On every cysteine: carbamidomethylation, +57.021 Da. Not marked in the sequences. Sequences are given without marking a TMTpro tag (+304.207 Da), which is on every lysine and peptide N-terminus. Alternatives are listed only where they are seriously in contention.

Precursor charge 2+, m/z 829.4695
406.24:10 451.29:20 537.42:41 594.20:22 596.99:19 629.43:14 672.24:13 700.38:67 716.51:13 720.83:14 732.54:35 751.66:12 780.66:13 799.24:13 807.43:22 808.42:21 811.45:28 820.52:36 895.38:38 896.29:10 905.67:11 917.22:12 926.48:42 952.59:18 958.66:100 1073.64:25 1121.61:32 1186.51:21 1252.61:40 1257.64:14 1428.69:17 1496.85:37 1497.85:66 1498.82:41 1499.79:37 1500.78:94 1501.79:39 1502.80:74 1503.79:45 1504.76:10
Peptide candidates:
1. TMYPEFLALLR, near certain, 99%
Chemical formula: C72[13C]7H125N15[15N]2O19S
Calculated mass: 1656.9234 Da
Species: Mus musculus
Observed mass: 1656.924 Da
Order not fixed by the main ion series: P4-E5, L9-R11
Interpreted peaks: 958.66 (y8), 700.38 (b3), 926.48 (b5), 537.42 (b2), 1252.61 (y10), 820.52 (parent-H2O++), 732.54 (y6), 1121.61 (y9), 1073.64 (b6), 1186.51 (b7), 1257.64 (b8), 672.24 (a3), 406.24 (b1)

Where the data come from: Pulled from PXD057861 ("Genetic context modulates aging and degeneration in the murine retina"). Species sampled: Mus musculus. Sample details: material: retina; mixed conditions: nine mouse strains at 4, 12 and 18 months, both sexes, plus pooled carrier channel. The proteins were cleaved with trypsin. MS/MS on Orbitrap Eclipse, fragmentation by CID. MS2 resolution: low (0.5 m/z tolerance).